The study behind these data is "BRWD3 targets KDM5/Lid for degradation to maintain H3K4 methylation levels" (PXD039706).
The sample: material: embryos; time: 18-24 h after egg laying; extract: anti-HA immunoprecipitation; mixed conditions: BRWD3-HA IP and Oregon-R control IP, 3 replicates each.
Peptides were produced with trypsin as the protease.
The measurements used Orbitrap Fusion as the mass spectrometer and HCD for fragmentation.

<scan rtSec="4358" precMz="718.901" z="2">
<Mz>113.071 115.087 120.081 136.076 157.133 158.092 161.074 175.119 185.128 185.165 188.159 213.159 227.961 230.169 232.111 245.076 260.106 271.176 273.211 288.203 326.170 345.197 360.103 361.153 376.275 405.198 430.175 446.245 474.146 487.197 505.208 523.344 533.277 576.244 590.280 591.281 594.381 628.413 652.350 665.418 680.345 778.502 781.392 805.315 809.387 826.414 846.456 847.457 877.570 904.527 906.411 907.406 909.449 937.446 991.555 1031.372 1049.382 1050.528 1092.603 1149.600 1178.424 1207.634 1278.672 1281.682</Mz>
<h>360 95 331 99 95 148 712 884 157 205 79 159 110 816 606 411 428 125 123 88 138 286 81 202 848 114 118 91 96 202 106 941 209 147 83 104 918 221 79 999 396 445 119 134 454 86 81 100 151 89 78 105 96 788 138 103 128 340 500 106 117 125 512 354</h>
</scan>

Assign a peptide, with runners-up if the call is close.
(tmt)-DTSFEQLVLR (prob. 0.99)

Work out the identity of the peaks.
120.081 (F immonium) | 158.092 (y1-17) | 175.119 (y1) | 230.169 (tag ion) | 271.176 (y2-17) | 288.203 (y2) | 345.197 (b1) | 446.245 (b2) | 533.277 (b3) | 628.413 (y5) | 652.350 (a4) | 680.345 (b4) | 781.392 (a5) | 809.387 (b5) | 904.527 (y7) | 909.449 (a6) | 937.446 (b6) | 991.555 (y8) | 1050.528 (b7) | 1092.603 (y9) | 1149.600 (b8)

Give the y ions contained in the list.
y1, y2, y5, y7, y8 and y9.